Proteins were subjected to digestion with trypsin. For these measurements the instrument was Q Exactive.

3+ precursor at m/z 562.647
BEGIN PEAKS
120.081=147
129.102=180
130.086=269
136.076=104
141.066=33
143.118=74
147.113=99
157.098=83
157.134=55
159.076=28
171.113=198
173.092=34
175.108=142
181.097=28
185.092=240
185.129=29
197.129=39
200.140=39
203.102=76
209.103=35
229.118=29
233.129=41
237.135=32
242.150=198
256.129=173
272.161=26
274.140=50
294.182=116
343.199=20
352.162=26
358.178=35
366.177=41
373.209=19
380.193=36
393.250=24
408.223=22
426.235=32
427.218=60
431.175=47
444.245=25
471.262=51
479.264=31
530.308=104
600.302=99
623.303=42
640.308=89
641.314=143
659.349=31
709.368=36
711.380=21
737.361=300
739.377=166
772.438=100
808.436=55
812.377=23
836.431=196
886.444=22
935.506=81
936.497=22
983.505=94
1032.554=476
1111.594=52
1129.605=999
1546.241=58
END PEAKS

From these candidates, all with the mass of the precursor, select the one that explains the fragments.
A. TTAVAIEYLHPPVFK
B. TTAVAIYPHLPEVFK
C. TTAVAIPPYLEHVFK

Choice C, TTAVAIPPYLEHVFK. Series b and y, matched ions: 9 for A, 9 for B and 14 for C.

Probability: 99%
Peak annotations: 147.113 -> y1, 294.182 -> y2, 393.250 -> y3, 197.129 -> y3 2+, 530.308 -> y4, 659.349 -> y5, 772.438 -> y6, 935.506 -> y7, 1032.554 -> y8, 1129.605 -> y9, 203.102 -> b2, 274.140 -> b3, 373.209 -> b4, 444.245 -> b5, 129.102 -> y1-H2O, 130.086 -> y1-NH3, 1111.594 -> y9-H2O, 185.092 -> b2-H2O, 256.129 -> b3-H2O, 426.235 -> b5-H2O, 175.108 -> a2, 143.118 -> internal AV-CO, 157.134 -> internal AI-CO, 171.113 -> internal AV, 173.092 -> internal TA, 185.129 -> internal AI, 237.135 -> internal HV, 242.150 -> internal AVA, 272.161 -> internal TAV, 343.199 -> internal TAVA, 358.178 -> internal PPY, 366.177 -> internal EHV, 380.193 -> internal LEH, 471.262 -> internal IPPY, 479.264 -> internal LEHV, 600.302 -> internal PPYLE, 640.308 -> internal PYLEH, 737.361 -> internal PPYLEH, 739.377 -> internal PYLEHV, 120.081 -> imm F, 136.076 -> imm Y